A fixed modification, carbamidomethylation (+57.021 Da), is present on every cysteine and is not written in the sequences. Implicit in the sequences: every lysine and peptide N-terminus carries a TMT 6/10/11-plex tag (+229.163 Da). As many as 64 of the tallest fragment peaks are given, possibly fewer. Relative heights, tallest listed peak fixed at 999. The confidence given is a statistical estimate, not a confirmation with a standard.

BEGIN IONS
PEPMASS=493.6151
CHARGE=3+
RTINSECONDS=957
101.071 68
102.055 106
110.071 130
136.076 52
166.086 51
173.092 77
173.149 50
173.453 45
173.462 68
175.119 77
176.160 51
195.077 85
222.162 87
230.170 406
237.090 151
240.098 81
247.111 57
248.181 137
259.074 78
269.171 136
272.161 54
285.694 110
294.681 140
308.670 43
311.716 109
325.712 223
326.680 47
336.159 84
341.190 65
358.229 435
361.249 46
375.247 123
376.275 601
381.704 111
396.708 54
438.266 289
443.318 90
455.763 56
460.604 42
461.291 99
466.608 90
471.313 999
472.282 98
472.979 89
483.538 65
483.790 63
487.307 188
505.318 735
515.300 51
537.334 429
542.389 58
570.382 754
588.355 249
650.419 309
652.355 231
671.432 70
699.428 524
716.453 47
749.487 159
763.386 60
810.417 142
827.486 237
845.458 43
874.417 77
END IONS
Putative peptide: QIVEQM(ox)EK (very high)
Precursor mass error: +1.3 ppm | Explained intensity: 59% | Bond coverage: 7 of 7 | Organism: Homo sapiens
Annotation:
| m/z | ion |
|---|---|
| 376.275 | y1 +K |
| 505.318 | y2 +E |
| 652.355 | y3 +M(ox) |
| 326.680 | y3++ |
| 358.229 | b1 +Q |
| 471.313 | b2 +I |
| 570.382 | b3 +V |
| 699.428 | b4 +E |
| 827.486 | b5 +Q |
| 487.307 | y2-H2O |
| 588.355 | y3-CH4SO |
| 294.681 | y3-CH4SO++ |
| 763.386 | y4-NH3 |
| 381.704 | y4-H2O++ |
| 845.458 | y5-CH4SO |
| 443.318 | a2 |
| 542.389 | a3 |
| 671.432 | a4 |
| 472.282 | p-CH4SO+++ |
| 101.071 | immonium Q |
| 102.055 | immonium E |
| 230.170 | cleaved tag |

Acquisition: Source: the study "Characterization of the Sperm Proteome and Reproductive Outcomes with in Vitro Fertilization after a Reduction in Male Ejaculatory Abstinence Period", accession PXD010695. Sampled organism(s): Homo sapiens. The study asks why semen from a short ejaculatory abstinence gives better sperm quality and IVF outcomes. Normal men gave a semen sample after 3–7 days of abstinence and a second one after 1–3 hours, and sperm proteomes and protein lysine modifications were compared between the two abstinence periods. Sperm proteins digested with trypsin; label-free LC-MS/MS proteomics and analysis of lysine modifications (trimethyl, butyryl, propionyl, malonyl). Conditions of this sample: material: sperm from semen; clinical group: normal. The peptides come from proteins digested with trypsin. Mass spectrometer Orbitrap Fusion, fragmentation HCD.